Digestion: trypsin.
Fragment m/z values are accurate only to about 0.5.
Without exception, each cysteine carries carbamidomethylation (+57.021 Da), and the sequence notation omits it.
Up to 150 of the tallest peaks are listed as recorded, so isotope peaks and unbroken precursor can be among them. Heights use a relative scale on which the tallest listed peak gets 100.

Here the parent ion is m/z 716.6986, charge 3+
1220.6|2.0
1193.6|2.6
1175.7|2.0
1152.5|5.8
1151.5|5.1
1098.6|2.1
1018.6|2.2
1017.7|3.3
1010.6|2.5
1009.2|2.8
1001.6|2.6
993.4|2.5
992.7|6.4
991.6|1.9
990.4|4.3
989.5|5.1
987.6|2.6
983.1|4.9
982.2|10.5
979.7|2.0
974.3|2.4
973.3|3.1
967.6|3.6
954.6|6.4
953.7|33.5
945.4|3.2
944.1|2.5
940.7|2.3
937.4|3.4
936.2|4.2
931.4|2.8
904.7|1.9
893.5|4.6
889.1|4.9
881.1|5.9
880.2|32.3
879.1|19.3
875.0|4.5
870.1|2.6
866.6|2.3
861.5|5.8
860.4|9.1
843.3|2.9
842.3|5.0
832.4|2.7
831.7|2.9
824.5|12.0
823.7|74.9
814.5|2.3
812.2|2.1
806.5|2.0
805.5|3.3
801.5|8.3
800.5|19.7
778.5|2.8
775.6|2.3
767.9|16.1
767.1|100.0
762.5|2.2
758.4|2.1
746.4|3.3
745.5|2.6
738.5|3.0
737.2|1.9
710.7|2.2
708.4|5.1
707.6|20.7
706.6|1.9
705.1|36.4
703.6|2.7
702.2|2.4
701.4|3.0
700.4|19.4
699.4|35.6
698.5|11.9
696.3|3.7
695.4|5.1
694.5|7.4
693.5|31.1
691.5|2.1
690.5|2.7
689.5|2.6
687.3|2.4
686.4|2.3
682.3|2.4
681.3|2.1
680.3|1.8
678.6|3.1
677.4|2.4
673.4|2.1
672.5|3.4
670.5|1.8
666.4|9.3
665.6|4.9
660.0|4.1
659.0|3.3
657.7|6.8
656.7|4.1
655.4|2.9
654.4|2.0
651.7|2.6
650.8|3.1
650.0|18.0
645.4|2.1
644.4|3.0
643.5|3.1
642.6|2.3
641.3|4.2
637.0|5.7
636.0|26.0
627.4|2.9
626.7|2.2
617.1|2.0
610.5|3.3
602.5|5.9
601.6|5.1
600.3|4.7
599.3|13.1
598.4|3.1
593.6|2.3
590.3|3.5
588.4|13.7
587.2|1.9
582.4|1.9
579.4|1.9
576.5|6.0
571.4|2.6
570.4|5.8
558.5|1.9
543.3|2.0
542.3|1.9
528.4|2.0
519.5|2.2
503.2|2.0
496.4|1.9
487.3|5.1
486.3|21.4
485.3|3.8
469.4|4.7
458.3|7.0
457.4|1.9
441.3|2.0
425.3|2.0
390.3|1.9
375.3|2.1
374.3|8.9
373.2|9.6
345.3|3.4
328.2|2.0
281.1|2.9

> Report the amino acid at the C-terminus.
Lysine, symbol K.

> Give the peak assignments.
373.2 [b3-NH3], 486.3 [b4-NH3], 487.3 [b4-NH3 isotope], 503.2 [b4], 588.4 [a5], 590.3 [y6], 599.3 [b5-NH3], 600.3 [b5-NH3 isotope], 636.0 [y12++], 693.5 [y13++], 767.1 [y14++], 800.5 [y8], 801.5 [y8 isotope], 823.7 [y15++], 860.4 [b7-H2O], 879.1 [b15-H2O++], 880.2 [y16++], 953.7 [y17++]

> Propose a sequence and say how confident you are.
QNFLLFDMTTHPLTDGGIK (0.99)

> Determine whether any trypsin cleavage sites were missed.
The peptide contains none.